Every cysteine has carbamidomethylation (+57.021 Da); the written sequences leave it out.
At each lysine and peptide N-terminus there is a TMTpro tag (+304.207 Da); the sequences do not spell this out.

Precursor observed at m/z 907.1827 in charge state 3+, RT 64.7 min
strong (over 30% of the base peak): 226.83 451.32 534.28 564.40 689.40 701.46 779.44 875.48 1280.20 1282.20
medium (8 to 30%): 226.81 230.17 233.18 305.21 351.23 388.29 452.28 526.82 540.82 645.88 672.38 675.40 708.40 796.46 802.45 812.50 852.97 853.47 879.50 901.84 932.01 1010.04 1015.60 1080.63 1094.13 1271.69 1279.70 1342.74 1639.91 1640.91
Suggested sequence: NDNKPLSPETWQHLK
Chance of being right: 0.99
Elemental formula: C104[13C]21H198N26[15N]6O34
Monoisotopic mass: 2718.5275 Da
Precursor error: -0.4 ppm
Intensity explained: 47%
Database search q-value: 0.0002
Precursor neutral mass: 2718.526 Da
Residues whose order the peaks leave open: N1-D2, N3-K4, P5-L6, P8-E9, W11-Q12
Peak labels: 305.21 tag ion, 351.23 y3 2+, 451.32 y1, 534.28 b2, 540.82 b4 2+, 564.40 y2, 645.88 b6 2+, 689.40 b7 2+, 701.46 y3, 802.45 b9 2+, 812.50 y4-NH3, 852.97 b10 2+, 853.47 b10 2+ 13C, 1010.04 b12 2+, 1015.60 y5, 1080.63 b4, 1342.74 y8, 1639.91 y11, 1640.91 y11 13C

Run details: The protein sample was treated with trypsin for digestion. The mass spectrometer was Orbitrap Fusion Lumos.